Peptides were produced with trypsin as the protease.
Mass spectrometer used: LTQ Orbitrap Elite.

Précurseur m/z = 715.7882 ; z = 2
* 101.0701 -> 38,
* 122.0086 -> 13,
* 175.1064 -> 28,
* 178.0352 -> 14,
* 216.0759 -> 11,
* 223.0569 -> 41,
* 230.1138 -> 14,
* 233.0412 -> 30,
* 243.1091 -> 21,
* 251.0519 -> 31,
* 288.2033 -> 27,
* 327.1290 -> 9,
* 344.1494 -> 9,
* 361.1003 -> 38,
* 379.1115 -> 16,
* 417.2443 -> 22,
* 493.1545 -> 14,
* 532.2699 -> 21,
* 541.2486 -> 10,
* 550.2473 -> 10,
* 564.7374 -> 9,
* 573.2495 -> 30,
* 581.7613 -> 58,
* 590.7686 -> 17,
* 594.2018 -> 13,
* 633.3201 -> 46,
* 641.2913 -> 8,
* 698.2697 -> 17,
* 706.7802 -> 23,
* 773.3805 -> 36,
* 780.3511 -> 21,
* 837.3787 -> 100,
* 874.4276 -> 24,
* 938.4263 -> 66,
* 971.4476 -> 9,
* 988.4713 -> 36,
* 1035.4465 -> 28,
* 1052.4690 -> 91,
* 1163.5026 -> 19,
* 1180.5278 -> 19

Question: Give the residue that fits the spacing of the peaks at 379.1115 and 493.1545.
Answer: Taking the difference yields 114.0430, in agreement with asparagine (N), residue mass 114.0429.

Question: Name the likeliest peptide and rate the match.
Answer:
1) C[Methylthio]TQNTGM[Oxidation]TDELR, firm

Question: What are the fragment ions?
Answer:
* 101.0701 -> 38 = immonium Q,
* 122.0086 -> 13 = a1,
* 175.1064 -> 28 = unknown,
* 178.0352 -> 14 = unknown,
* 216.0759 -> 11 = unknown,
* 223.0569 -> 41 = a2,
* 230.1138 -> 14 = internal TQ,
* 233.0412 -> 30 = b2-H2O,
* 243.1091 -> 21 = internal QN,
* 251.0519 -> 31 = b2,
* 288.2033 -> 27 = y2,
* 327.1290 -> 9 = unknown,
* 344.1494 -> 9 = unknown,
* 361.1003 -> 38 = b3-H2O,
* 379.1115 -> 16 = b3,
* 417.2443 -> 22 = y3,
* 493.1545 -> 14 = b4,
* 532.2699 -> 21 = y4,
* 541.2486 -> 10 = unknown,
* 550.2473 -> 10 = unknown,
* 564.7374 -> 9 = unknown,
* 573.2495 -> 30 = unknown,
* 581.7613 -> 58 = y10-H2O 2+,
* 590.7686 -> 17 = y10 2+,
* 594.2018 -> 13 = b5,
* 633.3201 -> 46 = y5,
* 641.2913 -> 8 = y11 2+,
* 698.2697 -> 17 = unknown,
* 706.7802 -> 23 = precursor-H2O 2+,
* 773.3805 -> 36 = y7-CH4SO,
* 780.3511 -> 21 = y6,
* 837.3787 -> 100 = y7,
* 874.4276 -> 24 = y8-CH4SO,
* 938.4263 -> 66 = y8,
* 971.4476 -> 9 = unknown,
* 988.4713 -> 36 = y9-CH4SO,
* 1035.4465 -> 28 = y9-NH3,
* 1052.4690 -> 91 = y9,
* 1163.5026 -> 19 = y10-NH3,
* 1180.5278 -> 19 = y10